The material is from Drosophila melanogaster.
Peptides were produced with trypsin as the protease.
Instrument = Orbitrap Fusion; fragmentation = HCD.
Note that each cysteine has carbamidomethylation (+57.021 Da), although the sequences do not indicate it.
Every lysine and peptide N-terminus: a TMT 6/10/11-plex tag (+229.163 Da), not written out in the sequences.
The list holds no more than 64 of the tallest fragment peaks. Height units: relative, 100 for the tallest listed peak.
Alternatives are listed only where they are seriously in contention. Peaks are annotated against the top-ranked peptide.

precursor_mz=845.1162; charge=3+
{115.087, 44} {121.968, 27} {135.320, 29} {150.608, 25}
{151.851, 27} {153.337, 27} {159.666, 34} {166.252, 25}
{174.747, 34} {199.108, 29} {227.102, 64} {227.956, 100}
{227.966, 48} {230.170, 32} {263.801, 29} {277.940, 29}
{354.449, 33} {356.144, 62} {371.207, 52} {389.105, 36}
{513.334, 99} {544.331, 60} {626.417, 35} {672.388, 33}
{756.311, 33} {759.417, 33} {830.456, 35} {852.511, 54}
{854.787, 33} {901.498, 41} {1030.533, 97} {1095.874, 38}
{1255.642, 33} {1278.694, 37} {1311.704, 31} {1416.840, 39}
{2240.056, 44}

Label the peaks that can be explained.
230.170 (intact tag); 356.144 (int. PEE); 513.334 (y2); 544.331 (b3); 626.417 (y3); 672.388 (b4); 759.417 (b5); 830.456 (b6); 852.511 (y5); 901.498 (b7); 1030.533 (b8); 1255.642 (b10); 1278.694 (y9)

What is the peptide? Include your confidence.
* SNLQSAAEPQPEEAPEIHK | 99%

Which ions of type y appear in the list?
y2, y3, y5 and y9.

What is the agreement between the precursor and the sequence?
Taking 845.1148 as the calculated m/z, the error equals +1.7 ppm.

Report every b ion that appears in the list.
b3, b4, b5, b6, b7, b8 and b10.

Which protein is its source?
RING-type E3 ubiquitin transferase (mib2, Q9VJ14), residues 710 to 728.